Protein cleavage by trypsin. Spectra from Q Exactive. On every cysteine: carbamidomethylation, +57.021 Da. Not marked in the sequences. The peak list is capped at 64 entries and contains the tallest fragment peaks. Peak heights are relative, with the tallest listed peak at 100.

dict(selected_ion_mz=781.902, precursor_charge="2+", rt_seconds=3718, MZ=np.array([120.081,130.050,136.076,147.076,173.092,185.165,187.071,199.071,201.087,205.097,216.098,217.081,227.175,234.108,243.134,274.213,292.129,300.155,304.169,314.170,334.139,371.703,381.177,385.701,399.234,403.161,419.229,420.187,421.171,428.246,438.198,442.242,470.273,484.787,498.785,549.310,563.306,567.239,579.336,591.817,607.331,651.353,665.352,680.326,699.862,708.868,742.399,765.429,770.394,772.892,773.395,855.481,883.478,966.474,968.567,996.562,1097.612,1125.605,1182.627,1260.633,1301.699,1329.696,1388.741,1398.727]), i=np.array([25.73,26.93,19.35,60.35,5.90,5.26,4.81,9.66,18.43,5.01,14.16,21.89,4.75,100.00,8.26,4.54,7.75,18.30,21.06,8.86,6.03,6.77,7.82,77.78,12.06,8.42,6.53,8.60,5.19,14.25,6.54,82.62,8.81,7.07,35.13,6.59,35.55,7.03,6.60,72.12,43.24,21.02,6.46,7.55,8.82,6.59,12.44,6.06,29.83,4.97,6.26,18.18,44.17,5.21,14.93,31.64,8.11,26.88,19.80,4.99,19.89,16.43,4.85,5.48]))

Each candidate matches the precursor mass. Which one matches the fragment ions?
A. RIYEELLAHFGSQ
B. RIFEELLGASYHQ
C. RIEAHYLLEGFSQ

The answer is C. Ion matches (b and y): 8 for A, 2 for B and 22 for C.

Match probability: 0.99
Ion assignments: 234.108 -> y2+, 442.242 -> b7++, 385.701 -> b6++, 591.817 -> b10++, 147.076 -> y1+, 883.478 -> b7+, 607.331 -> b5+, 563.306 -> b9++, 498.785 -> b8++, 996.562 -> b8+, 770.394 -> b6+, 130.050 -> y1-NH3+, 1125.605 -> b9+, 120.081 -> immonium F, 217.081 -> y2-NH3+, 1301.699 -> a11+, 1182.627 -> b10+, 136.076 -> immonium Y, 201.087 -> int(EA), 300.155 -> int(LEG), 855.481 -> a7+, 1329.696 -> b11+, 968.567 -> a8+, 216.098 -> y2-H2O+, 742.399 -> a6+, 399.234 -> b3+, 314.170 -> int(IEA), 699.862 -> b12-H2O++, 470.273 -> b4+, 420.187 -> y4-H2O+, 243.134 -> int(IE), 1097.612 -> a9+, 381.177 -> y3+, 292.129 -> int(GFS), 680.326 -> y6+, 567.239 -> y5+, 579.336 -> a5+, 708.868 -> b12++, 438.198 -> y4+, 665.352 -> b11++, 773.395 -> precursor-NH3++, 334.139 -> int(EGF), 173.092 -> int(EA-CO), 1398.727 -> b12-H2O+, 421.171 -> y4-NH3+, 205.097 -> int(GF), 772.892 -> precursor-H2O++, 187.071 -> int(EG), 227.175 -> int(LL)